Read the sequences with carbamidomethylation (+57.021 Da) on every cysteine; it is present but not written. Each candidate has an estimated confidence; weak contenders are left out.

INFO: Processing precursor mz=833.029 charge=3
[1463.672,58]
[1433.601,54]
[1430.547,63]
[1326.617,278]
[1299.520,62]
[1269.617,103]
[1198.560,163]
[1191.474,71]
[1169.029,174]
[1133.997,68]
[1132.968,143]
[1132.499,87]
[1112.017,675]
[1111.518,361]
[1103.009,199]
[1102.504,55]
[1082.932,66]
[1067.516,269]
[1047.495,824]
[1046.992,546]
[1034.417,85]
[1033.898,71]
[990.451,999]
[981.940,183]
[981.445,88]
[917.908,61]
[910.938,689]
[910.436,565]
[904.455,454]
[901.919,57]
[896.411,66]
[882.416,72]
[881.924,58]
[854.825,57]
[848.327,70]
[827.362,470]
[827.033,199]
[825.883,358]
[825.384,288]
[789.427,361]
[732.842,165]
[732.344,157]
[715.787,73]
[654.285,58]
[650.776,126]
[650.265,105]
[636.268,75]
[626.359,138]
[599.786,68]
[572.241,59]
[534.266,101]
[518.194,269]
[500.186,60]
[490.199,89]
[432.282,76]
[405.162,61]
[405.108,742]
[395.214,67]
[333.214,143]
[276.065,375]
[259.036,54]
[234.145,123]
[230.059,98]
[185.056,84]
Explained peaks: {"y2 +SK": 234.145, "y3 +V": 333.214, "y4 +V": 432.282, "y6 +GH": 626.359, "y7 +Y": 789.427, "y7++": 395.214, "y8 +N(deam)": 904.455, "y9 +Y": 1067.516, "y9++": 534.266, "y10 +M": 1198.560, "y10++": 599.786, "y12 +GA": 1326.617, "y13 +H": 1463.672, "y13++": 732.344, "y14++ +W": 825.384, "y15++ +I": 881.924, "y16++ +G": 910.436, "y17++ +C": 990.451, "y18++ +L": 1046.992, "y19++ +E": 1111.518, "y20++ +D": 1169.029, "b2 +CD": 276.065, "b3 +E": 405.108, "b4 +L": 518.194, "b7 +CGI": 848.327, "b8 +W": 1034.417, "b11 +HGA": 1299.520, "b11++": 650.265, "b12++ +M": 715.787, "b14++ +YN(deam)": 854.825, "b18++": 1082.932, "y16-NH3++": 901.919, "y17-H2O++": 981.445, "y17-NH3++": 981.940, "y19-H2O++": 1102.504, "y19-NH3++": 1103.009, "b4-H2O": 500.186, "a4": 490.199, "p-H2O+++": 827.033, "p-NH3+++": 827.362, "y13++ iso1": 732.842, "y14++ iso1": 825.883, "y16++ iso1": 910.938, "y18++ iso1": 1047.495, "y19++ iso1": 1112.017}
Peptide matches:
* CDELCGIWHGAMYN(deam)YGHVVSK (0.99)
Modified residues: deamidation on N14
Monoisotopic mass: 2496.0661 Da
Cleavages seen: 17 of 20
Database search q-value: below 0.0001

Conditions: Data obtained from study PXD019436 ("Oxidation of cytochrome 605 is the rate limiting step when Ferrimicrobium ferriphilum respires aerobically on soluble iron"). This sample is of Ferrimicrobium acidiphilum DSM 19497 origin. For digestion, trypsin was used. Mass spectrometer Orbitrap Fusion, fragmentation HCD.